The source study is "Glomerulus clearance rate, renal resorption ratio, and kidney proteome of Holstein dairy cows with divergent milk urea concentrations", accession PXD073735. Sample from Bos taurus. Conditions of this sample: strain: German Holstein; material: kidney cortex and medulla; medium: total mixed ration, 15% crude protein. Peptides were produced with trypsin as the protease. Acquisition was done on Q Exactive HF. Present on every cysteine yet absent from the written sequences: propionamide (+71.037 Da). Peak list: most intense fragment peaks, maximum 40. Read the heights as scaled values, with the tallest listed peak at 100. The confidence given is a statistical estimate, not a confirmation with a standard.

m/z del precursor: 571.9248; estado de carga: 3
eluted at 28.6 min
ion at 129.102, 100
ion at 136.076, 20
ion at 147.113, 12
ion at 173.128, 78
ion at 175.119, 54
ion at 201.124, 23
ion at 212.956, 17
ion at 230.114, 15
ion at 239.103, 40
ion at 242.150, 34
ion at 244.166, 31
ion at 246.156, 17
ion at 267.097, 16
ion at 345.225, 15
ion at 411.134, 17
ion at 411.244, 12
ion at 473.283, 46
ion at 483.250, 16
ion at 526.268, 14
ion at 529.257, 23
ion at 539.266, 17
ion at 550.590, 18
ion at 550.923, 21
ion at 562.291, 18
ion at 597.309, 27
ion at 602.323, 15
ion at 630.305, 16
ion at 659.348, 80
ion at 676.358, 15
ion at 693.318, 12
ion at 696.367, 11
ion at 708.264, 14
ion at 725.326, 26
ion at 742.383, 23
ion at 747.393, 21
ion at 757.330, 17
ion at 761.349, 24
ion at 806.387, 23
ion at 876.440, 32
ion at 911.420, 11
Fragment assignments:
y1 175.119
y2 246.156
y3 345.225
y4 473.283
y5 602.323
y6 659.348
y7 806.387
y13^2 757.330
b2 201.124
b6 630.305
b7 761.349
y7-64 742.383
y13-64^2 725.326
a2 173.128
prec-64^3 550.590
prec-64^3+i 550.923
Match: SLKEGDMM(ox)M(ox)GEQVAR
Estimated confidence: 0.90
Close rivals: SLKEGDM(ox)MM(ox)GEQVAR, probability 0.05
These differ only in where the modification sits.
Modifications: oxidation on M8 and oxidation on M9 | Molecular formula: C67H116N20O26S3 | Theoretical neutral mass: 1712.7532 Da | Precursor error: -0.4 ppm | Explained intensity: 48% | Cleavages seen: 10 of 14 | Protein match: Prostaglandin reductase 1 (PTGR1, Q3SZJ4) | Location: 56-70 | Organism: Bos taurus | Order taken from the database: S1-L2, K3-D6